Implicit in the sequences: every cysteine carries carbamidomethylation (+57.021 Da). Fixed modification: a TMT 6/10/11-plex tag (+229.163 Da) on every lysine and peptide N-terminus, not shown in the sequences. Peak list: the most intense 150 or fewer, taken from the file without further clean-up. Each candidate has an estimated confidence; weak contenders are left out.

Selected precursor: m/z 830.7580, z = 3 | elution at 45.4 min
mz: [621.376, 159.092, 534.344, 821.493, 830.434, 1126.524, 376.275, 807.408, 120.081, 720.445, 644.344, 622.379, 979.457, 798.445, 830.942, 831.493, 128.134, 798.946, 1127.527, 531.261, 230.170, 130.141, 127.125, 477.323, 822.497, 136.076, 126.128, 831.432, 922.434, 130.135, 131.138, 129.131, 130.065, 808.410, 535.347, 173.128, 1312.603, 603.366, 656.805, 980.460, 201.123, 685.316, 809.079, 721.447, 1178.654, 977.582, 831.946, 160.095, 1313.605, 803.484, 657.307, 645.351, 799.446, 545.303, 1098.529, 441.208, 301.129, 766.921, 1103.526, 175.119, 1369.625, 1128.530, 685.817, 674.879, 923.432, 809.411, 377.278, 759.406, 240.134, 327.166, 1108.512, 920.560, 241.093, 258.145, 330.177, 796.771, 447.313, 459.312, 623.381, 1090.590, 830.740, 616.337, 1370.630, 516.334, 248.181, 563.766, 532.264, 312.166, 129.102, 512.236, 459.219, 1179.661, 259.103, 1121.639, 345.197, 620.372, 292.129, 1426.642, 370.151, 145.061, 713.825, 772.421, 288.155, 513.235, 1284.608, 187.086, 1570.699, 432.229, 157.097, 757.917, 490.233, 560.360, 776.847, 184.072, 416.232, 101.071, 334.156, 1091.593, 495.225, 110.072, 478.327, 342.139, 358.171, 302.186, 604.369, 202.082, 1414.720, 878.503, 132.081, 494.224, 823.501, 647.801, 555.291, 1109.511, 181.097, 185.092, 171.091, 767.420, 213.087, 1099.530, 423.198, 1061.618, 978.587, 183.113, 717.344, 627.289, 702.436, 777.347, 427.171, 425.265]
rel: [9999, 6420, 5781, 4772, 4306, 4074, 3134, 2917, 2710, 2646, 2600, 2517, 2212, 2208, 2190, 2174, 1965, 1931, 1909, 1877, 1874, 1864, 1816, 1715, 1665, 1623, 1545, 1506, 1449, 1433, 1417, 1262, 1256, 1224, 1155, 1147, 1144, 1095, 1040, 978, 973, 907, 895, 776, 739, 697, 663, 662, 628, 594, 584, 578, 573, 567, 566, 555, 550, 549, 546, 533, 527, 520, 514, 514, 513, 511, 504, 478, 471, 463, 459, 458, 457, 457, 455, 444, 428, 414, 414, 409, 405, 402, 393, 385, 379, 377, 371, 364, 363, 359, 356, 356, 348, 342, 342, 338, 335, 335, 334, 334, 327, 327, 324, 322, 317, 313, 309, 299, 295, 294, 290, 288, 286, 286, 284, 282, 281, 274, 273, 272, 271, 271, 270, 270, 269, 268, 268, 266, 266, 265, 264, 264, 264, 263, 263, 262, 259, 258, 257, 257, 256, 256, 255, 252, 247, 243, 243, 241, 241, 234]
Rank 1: DADIYN[Deamidated]GFWGGSGVTVSGTK
Estimated confidence: 0.99
Competing matches: none found
PTMs: deamidation on N6; Calculated mass: 2489.2480 Da; Error: +1.7 ppm; Share of listed intensity explained: 72%; Backbone bonds with an ion: 19 of 19; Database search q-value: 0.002; Protein match: Nicotinate phosphoribosyltransferase (DQK91_17175, A0A6P1ZCP4); Location: 269-288; Precursor neutral mass: 2489.252 Da
Assigned peaks: y4 at 621.38 | imm(W) at 159.09 | y3 at 534.34 | y6 at 821.49 | b8 at 1126.52 | y1 at 376.28 | b5 at 807.41 | imm(F) at 120.08 | y5 at 720.45 | b4 at 644.34 | y4 isotope at 622.38 | b7 at 979.46 | reporter ion at 128.13 | b8 isotope at 1127.53 | b3 at 531.26 | whole tag at 230.17 | reporter ion at 130.14 | reporter ion at 127.13 | y2 at 477.32 | y6 isotope at 822.50 | imm(Y) at 136.08 | reporter ion at 126.13 | b6 at 922.43 | reporter ion at 130.14 | reporter ion at 131.14 | reporter ion at 129.13 | b5 isotope at 808.41 | y3 isotope at 535.35 | int VT-28 at 173.13 | b9 at 1312.60 | y4-18 at 603.37 | b7 isotope at 980.46 | int VT at 201.12 | y5 isotope at 721.45 | y11 at 1178.65 | y8 at 977.58 | imm(W) isotope at 160.10 | b9 isotope at 1313.61 | y6-18 at 803.48 | b4 isotope at 645.35 | a8 at 1098.53 | int WGG at 301.13 | b10 at 1369.63 | b8 2nd isotope at 1128.53 | b6 isotope at 923.43 | b5 2nd isotope at 809.41 | y1 isotope at 377.28 | int GVT-18 at 240.13 | b8-18 at 1108.51 | y7 at 920.56 | int GVT at 258.15 | y2-18 at 459.31 | y4 2nd isotope at 623.38 | b10 isotope at 1370.63 | y3-18 at 516.33 | b3 isotope at 532.26 | int GV-28 at 129.10 | y11 isotope at 1179.66 | int GGSG at 259.10 | y10 at 1121.64 | b1 at 345.20 | b11 at 1426.64 | int GS at 145.06 | int TVS at 288.16 | a9 at 1284.61 | b13 at 1570.70 | int GV at 157.10 | int GGS-18 at 184.07 | b2 at 416.23 | int FW at 334.16 | y2 isotope at 478.33 | y4-18(2+) at 302.19 | y4-18 isotope at 604.37 | int GGS at 202.08 | y6 2nd isotope at 823.50 | b8-18 isotope at 1109.51 | a8 isotope at 1099.53 | y8 isotope at 978.59 | int VT-18 at 183.11 | y5-18 at 702.44

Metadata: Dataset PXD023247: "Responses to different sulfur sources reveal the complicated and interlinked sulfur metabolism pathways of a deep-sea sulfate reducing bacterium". The material is from Oceanidesulfovibrio marinus. Sample conditions: run type: fraction series; strain: CS1; material: cells. Digestion was done with trypsin. The instrument in this experiment was Q Exactive Plus; ions were fragmented by HCD.